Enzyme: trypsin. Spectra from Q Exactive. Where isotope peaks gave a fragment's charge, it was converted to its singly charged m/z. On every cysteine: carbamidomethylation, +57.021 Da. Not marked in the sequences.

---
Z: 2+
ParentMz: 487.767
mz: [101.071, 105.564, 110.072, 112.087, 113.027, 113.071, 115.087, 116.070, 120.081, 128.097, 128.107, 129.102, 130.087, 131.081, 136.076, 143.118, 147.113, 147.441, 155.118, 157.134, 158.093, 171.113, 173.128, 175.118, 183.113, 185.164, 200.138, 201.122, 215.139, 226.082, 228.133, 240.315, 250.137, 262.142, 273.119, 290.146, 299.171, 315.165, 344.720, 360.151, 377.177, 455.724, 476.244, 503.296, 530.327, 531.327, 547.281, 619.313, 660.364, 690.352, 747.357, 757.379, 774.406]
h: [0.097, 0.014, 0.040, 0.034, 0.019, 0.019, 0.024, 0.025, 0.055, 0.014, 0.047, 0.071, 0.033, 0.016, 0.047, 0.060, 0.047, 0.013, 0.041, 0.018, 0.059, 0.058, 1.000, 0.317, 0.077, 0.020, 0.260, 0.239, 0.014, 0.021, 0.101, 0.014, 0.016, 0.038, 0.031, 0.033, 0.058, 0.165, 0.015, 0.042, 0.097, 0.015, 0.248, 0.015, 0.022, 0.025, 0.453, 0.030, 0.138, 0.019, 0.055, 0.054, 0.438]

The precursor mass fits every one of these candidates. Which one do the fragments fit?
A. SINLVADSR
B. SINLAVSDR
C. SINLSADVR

Answer: B

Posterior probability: 0.99
Fragment ions:
  175.118 y1 +R
  290.146 y2 +D
  377.177 y3 +S
  476.244 y4 +V
  547.281 y5 +A
  660.364 y6 +L
  774.406 y7 +N
  201.122 b2 +SI
  315.165 b3 +N
  158.093 y1-NH3
  273.119 y2-NH3
  360.151 y3-NH3
  757.379 y7-NH3
  183.113 b2-H2O
  173.128 a2
  143.118 internal AV-CO
  171.113 internal AV
  200.138 internal IN-CO
  228.133 internal IN
  299.171 internal NLA
  112.087 imm R-NH3